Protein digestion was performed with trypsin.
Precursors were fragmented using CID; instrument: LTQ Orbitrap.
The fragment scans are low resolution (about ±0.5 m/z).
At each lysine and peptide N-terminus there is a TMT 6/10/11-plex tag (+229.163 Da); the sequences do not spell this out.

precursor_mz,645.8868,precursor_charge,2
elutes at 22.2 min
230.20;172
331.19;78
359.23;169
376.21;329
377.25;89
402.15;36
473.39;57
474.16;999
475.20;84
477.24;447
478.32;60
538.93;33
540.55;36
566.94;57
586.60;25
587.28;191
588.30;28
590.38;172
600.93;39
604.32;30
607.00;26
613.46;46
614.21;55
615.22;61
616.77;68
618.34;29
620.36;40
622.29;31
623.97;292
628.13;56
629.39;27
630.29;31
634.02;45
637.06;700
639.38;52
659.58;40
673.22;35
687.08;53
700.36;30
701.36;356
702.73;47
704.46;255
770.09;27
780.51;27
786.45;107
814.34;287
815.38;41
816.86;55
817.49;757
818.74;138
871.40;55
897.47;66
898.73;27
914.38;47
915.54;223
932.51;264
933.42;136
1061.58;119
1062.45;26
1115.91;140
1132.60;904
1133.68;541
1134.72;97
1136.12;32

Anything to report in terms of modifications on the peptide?
Nope.

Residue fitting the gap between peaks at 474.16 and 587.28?
The observed gap, 113.12, agrees with the residue mass of leucine or isoleucine (L/I), 113.08.

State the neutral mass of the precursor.
1289.759 Da, the result of (m/z minus 1.00728) times 2.

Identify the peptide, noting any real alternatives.
EDLNITK
Estimated probability: 99%

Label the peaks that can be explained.
y(1) at 376.21; y(2) at 477.24; y(3) at 590.38; y(4) at 704.46; y(5) at 817.49; y(6) at 932.51; b(2) at 474.16; b(3) at 587.28; b(4) at 701.36; b(5) at 814.34; b(6)-H2O at 897.47; a(1) at 331.19; a(5) at 786.45; b(1) or y(1)-NH3 at 359.23; b(6) or y(6)-NH3 at 915.54; prec-H2O++ at 637.06; y(1) isotope at 377.25; b(2) isotope at 475.20; y(2) isotope at 478.32; b(3) isotope at 588.30; b(5) isotope at 815.38; y(6) isotope at 933.42

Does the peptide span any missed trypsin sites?
No, none.